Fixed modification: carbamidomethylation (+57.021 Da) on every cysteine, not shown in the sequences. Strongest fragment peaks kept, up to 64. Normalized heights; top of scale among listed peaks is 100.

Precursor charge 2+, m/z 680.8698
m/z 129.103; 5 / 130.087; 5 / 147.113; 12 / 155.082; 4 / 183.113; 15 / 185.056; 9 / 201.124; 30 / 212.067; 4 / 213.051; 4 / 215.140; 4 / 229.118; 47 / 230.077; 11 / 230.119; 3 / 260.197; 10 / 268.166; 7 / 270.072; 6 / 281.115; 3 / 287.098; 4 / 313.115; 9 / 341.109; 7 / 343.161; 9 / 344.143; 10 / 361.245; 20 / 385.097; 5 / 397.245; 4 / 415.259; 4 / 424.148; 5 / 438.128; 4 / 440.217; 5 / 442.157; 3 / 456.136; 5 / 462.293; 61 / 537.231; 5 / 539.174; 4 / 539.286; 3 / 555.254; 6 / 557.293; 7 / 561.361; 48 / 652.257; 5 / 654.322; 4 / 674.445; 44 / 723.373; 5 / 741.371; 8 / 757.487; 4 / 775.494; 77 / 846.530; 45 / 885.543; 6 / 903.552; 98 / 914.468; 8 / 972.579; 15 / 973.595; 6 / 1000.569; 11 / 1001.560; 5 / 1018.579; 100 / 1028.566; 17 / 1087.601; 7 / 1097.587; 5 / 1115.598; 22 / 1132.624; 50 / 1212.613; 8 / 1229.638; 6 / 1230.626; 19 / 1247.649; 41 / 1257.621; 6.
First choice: LDNN[+0.9840]GATLVTTLK
Assignment confidence: confident, 99%
Mods: deamidation on N4
Explained intensity: 78%
Stretches of unproven order: none
Peak identities: y1-H2O = 129.103, y1-NH3 = 130.087, y1 = 147.113, a2 = 201.124, internal TL = 215.140, b2 = 229.118, internal DN = 230.077, b2 iso1 = 230.119, y2 = 260.197, internal NN[+0.9840]G = 287.098, b3 = 343.161, y3 = 361.245, y8-NH3 2+ = 415.259, y4 = 462.293, y5 = 561.361, y6 = 674.445, y7-H2O = 757.487, y7 = 775.494, y8 = 846.530, y9-H2O = 885.543, y9 = 903.552, y10-H2O = 1000.569, y10-NH3 = 1001.560, y10 = 1018.579, y11-NH3 = 1115.598, y11 = 1132.624, y12-H2O = 1229.638, y12-NH3 = 1230.626, y12 = 1247.649

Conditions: Species listed for the study: Spodoptera frugiperda and Trichoplusia ni. The sample: strain: High Five; material: cells; extract: tryptic peptides, high pH reversed-phase prefractionated; method: MaxQuant Andromeda peak list, HCD FTMS. For digestion, trypsin was used. Where isotope peaks gave a fragment's charge, it was converted to its singly charged m/z.